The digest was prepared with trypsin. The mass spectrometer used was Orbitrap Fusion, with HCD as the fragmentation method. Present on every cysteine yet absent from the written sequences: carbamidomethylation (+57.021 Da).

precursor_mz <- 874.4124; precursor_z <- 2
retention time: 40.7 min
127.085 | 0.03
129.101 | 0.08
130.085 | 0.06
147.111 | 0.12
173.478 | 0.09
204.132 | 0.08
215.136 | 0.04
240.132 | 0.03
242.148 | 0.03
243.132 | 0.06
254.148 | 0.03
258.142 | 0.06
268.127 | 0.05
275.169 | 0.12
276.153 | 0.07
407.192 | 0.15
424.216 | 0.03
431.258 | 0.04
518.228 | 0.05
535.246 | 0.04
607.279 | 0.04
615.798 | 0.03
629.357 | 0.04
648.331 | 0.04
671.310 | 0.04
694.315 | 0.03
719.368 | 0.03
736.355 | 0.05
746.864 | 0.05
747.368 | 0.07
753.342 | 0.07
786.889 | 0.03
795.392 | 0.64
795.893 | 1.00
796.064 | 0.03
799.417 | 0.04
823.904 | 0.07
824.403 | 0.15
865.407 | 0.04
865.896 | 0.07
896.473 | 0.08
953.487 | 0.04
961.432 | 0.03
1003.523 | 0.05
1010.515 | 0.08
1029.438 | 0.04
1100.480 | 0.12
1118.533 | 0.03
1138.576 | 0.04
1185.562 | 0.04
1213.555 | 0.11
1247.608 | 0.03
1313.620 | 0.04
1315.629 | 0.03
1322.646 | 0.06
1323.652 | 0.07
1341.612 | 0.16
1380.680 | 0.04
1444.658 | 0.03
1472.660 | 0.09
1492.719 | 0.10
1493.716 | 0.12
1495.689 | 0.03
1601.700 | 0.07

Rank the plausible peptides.
LEEEEDRGAALQMEK
Confidence: confident, 99%

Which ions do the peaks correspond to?
* 1341.612 = b12
* 407.192 = y3
* 1100.480 = b10
* 147.111 = y1
* 1213.555 = b11
* 1472.660 = b13
* 129.101 = y1-H2O
* 1601.700 = b14
* 276.153 = y2
* 865.896 = parent-NH3 2+
* 753.342 = y13 2+
* 243.132 = b2
* 258.142 = y2-H2O
* 130.085 = y1-NH3
* 1003.523 = y9
* 518.228 = y4-NH3
* 671.310 = b12 2+
* 865.407 = parent-H2O 2+
* 535.246 = y4
* 1029.438 = b9
* 1185.562 = a11
* 648.331 = y5
* 607.279 = b11 2+
* 1313.620 = a12
* 215.136 = a2
* 424.216 = y8 2+
* 719.368 = y6
* 1444.658 = a13
* 1247.608 = y11

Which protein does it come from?
Myosin-11-like isoform X1 (ROHU_015601, A0A498NNZ3), residues 807 to 821.

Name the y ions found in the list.
y1, y2, y3, y4, y5, y6, y8, y9, y11 and y13.